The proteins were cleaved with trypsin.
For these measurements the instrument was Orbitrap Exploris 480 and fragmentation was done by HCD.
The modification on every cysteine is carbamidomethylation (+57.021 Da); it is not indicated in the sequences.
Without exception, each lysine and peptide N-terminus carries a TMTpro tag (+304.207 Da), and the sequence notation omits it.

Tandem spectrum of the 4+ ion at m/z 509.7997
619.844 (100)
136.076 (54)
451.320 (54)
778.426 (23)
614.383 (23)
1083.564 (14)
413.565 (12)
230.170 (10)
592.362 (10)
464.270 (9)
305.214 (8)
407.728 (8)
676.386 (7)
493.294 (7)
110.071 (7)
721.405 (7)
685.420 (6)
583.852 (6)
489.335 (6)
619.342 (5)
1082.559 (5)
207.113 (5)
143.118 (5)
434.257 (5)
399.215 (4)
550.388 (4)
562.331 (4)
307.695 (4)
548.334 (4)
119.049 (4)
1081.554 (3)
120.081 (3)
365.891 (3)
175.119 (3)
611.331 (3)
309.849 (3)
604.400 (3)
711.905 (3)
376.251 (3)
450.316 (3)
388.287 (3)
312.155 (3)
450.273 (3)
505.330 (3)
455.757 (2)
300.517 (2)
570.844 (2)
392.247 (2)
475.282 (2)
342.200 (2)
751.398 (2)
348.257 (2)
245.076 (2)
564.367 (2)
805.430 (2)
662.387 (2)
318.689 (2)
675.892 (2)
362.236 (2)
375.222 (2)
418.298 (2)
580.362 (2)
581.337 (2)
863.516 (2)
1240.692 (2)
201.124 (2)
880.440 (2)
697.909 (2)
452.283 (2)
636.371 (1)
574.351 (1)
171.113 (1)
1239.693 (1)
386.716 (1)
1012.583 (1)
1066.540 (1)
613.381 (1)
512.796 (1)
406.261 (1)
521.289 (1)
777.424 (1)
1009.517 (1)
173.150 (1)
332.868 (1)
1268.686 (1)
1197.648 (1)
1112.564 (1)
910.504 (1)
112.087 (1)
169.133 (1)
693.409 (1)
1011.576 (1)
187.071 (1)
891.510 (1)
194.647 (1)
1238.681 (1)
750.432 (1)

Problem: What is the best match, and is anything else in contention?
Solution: ESHRLPVDIAYK (firm, 99%)

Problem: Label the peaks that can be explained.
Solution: 451.32 = y1 +K; 614.38 = y2 +Y; 307.70 = y2(2+); 685.42 = y3 +A; 434.26 = b1 +E; 521.29 = b2 +S; 407.73 = b4(2+) +HR; 464.27 = b5(2+) +L; 309.85 = b5(3+); 512.80 = b6(2+) +P; 342.20 = b6(3+); 562.33 = b7(2+) +V; 375.22 = b7(3+); 1238.68 = b8 +D; 619.84 = b8(2+); 413.57 = b8(3+); 676.39 = b9(2+) +I; 711.91 = b10(2+) +A; 399.22 = b4-NH3(2+); 910.50 = b5-NH3; 455.76 = b5-NH3(2+); 611.33 = b8-NH3(2+); 406.26 = a1; 493.29 = a2; 312.16 = int PVD; 110.07 = Imm-H; 112.09 = Imm-R-NH3; 136.08 = Imm-Y; 305.21 = tag ion; 1239.69 = b8 iso1; 1240.69 = b8 iso2

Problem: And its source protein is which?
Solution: Desmoplakin (DSP, P15924), residues 2382 to 2393.